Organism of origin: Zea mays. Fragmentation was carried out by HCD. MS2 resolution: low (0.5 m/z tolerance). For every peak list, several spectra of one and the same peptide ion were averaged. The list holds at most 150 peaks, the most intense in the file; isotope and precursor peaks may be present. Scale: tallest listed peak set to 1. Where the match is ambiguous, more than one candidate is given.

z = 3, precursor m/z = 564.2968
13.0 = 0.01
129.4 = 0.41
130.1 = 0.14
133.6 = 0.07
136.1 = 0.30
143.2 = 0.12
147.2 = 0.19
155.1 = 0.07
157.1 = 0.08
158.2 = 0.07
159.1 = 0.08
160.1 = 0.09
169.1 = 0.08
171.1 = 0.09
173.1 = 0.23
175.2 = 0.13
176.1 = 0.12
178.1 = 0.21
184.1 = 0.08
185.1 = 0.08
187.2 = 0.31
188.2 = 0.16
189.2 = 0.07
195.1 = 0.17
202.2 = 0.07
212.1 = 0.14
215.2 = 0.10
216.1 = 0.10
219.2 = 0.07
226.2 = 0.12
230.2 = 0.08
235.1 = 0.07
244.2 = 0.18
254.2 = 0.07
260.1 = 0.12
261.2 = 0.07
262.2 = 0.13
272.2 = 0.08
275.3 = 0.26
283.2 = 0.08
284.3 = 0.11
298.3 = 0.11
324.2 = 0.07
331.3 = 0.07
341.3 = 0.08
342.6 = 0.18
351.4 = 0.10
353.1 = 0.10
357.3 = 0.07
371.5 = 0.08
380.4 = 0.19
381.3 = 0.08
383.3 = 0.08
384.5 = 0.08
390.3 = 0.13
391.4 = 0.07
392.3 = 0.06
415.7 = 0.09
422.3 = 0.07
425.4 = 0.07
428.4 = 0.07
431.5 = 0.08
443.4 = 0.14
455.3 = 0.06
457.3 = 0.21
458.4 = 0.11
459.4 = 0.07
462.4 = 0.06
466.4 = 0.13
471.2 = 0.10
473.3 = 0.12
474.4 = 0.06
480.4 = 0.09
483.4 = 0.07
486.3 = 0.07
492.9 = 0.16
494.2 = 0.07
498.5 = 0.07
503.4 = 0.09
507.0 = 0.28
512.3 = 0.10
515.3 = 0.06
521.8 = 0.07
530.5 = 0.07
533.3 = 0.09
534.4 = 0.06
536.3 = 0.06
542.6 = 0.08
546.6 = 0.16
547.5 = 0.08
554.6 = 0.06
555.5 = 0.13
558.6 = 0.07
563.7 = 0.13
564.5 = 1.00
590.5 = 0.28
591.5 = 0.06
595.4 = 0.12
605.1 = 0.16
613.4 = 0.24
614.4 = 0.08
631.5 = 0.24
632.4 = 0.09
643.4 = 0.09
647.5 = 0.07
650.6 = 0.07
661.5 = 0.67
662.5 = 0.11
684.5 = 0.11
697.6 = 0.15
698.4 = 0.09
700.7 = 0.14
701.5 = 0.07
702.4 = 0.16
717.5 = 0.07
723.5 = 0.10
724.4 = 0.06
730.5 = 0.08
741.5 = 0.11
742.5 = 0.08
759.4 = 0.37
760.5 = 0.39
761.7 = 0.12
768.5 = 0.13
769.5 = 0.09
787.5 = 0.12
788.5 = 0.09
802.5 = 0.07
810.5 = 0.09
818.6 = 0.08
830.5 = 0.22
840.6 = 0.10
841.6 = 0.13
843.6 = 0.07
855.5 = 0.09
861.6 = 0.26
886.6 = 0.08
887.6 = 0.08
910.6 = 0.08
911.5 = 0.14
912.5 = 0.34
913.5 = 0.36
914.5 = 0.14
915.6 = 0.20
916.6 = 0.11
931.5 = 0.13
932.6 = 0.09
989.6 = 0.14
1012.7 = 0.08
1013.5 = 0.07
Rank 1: HGFTSTAGATVASIDKK (confidence 99%)
Mods: none; Matched intensity: 29%; Bond coverage: 14 of 16
Ion assignments:
- 147.2: y1
- 275.3: y2
- 390.3: y3
- 503.4: y4
- 590.5: y5
- 661.5: y6
- 760.5: y7
- 861.6: y8
- 431.5: y8^2+
- 989.6: y10
- 195.1: b2
- 443.4: b4
- 530.5: b5
- 631.5: b6
- 702.4: b7
- 759.4: b8
- 380.4: b8^2+
- 830.5: b9
- 931.5: b10
- 466.4: b10^2+
- 613.4: b6-H2O
- 457.3: b10-H2O^2+
- 507.0: b11-H2O^2+
- 591.5: y5 13C
- 614.4: b6-H2O 13C
- 632.4: b6 13C
- 662.5: y6 13C
- 761.7: y7 13C